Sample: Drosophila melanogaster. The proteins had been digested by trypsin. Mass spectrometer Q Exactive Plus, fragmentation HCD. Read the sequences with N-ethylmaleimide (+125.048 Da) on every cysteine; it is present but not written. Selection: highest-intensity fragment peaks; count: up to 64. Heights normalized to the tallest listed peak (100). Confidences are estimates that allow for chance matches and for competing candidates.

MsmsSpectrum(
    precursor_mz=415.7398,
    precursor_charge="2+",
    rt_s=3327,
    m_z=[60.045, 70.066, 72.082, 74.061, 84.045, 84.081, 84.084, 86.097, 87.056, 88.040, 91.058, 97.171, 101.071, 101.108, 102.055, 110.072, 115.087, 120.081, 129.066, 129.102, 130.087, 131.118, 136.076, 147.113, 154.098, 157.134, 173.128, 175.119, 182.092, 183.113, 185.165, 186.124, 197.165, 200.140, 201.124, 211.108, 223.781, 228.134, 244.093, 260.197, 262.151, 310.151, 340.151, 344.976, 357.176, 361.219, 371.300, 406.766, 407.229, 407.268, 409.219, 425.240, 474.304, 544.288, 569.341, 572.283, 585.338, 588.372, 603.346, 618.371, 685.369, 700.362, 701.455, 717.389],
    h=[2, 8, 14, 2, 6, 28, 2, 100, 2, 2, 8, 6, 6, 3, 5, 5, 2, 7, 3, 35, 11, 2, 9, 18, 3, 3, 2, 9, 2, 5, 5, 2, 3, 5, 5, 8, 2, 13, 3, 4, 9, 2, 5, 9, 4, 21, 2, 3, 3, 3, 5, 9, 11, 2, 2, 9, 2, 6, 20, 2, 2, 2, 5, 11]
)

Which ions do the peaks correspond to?
86.097 = imm(L/I), 361.219 = y_3, 603.346 = y_5, 72.082 = imm(V), 228.134 = b_2, 717.389 = y_6, 474.304 = y_4, 175.119 = y_1, 262.151 = y_2, 211.108 = b_2-NH3, 84.045 = imm(E-H2O), 200.140 = a_2, 340.151 = b_3-NH3, 102.055 = imm(E), 357.176 = b_3, 244.093 = internal-NE, 407.229 = parent-NH3(2+), 60.045 = imm(S), 87.056 = imm(N), 700.362 = y_6-NH3, 585.338 = y_5-H2O

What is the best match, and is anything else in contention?
LNELVSR, probability 0.99

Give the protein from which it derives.
Exocyst complex component 4 (Sec8, Q9VNH6), residues 60 to 66.